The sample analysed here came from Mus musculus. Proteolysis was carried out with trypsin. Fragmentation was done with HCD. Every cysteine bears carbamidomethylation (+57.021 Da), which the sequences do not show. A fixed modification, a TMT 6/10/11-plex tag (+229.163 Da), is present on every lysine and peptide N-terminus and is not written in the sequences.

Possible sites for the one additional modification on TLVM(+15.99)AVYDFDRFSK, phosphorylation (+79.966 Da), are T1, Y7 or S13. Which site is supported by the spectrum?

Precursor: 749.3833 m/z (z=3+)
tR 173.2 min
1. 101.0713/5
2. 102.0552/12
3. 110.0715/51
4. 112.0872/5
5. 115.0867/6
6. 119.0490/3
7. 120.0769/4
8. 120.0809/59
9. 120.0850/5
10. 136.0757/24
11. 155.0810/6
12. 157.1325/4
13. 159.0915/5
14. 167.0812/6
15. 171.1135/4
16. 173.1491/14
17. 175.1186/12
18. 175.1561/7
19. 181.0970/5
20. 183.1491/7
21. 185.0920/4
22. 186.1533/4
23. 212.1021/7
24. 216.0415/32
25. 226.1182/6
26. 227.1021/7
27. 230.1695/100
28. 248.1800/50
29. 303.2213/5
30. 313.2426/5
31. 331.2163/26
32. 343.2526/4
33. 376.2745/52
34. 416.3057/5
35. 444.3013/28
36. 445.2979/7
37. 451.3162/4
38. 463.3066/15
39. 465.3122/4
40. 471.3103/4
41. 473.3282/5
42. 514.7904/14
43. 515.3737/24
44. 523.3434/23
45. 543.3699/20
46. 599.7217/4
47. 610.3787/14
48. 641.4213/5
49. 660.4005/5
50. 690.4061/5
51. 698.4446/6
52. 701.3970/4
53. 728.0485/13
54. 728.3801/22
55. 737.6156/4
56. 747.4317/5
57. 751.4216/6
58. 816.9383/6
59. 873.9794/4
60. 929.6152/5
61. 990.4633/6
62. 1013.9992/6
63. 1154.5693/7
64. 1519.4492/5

It is Y7, and not T1, that fits b1 at 331.2163, b2 at 444.3013 and b3 at 543.3699. Y7 accounts for y2 at 463.3066, y6^2+ at 514.7904 and y3 at 610.3787, which S13 cannot do. Localized to Y7: TLVM(+15.99)AVY(+79.97)DFDRFSK.

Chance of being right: 99%
Identified fragments: [(376.2745, "y1"), (463.3066, "y2"), (610.3787, "y3"), (514.7904, "y6^2+"), (331.2163, "b1"), (444.3013, "b2"), (543.3699, "b3"), (690.4061, "b4"), (445.2979, "y2-H2O"), (1154.5693, "b8-CH4SO"), (303.2213, "a1"), (416.3057, "a2"), (515.3737, "a3"), (728.0485, "precursor-CH4SO^3+"), (112.0872, "Imm-R-NH3"), (120.0809, "Imm-F"), (136.0757, "Imm-Y"), (216.0415, "Imm-Y(ph)"), (230.1695, "whole tag"), (728.3801, "precursor-CH4SO^3+ M+1")]